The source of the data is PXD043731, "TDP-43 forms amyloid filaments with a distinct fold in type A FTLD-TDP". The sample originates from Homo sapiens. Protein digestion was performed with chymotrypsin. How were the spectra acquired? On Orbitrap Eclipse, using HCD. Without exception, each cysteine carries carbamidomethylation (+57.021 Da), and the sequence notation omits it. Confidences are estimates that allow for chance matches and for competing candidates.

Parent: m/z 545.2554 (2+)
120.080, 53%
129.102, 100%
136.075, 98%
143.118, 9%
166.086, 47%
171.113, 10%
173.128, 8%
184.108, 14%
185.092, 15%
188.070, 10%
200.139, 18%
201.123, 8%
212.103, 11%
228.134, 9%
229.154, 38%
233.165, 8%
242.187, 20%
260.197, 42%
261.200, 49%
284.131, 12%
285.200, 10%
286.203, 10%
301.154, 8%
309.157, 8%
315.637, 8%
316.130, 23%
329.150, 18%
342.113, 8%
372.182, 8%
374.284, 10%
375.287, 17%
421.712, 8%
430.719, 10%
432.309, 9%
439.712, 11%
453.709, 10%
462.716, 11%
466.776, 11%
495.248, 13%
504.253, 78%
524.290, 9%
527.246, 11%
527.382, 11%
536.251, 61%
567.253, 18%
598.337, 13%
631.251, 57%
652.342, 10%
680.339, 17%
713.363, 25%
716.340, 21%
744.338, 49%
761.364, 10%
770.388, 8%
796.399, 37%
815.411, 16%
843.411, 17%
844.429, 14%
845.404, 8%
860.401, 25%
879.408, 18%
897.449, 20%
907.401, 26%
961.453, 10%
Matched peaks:
166.086	y1 +F
329.150	y2 +Y
598.337	y4 +RL
713.363	y5 +D
860.401	y6 +M(ox)
961.453	y7 +T
761.364	b6
462.716	b7++ +Y
796.399	y6-CH4SO
897.449	y7-CH4SO
212.103	b2-H2O
631.251	b5-NH3
315.637	b5-H2O++
316.130	b5-NH3++
744.338	b6-NH3
372.182	b6-H2O++
907.401	b7-NH3
453.709	b7-H2O++
536.251	p-H2O++
120.080	immonium F
136.075	immonium Y
Ranked matches:
1) QTM(ox)DRLYF, secure, 99%
Mods: oxidation on M3
Chemical formula: C48H72N12O15S
Calculated monoisotopic mass: 1088.4961 Da
Error: +0.2 ppm
Backbone bonds with an ion: 6 of 7
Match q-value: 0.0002
Protein: Protein kinase C beta type (PRKCB, P05771)
Measured neutral mass: 1088.496 Da
Residues whose order the peaks leave open: R5-L6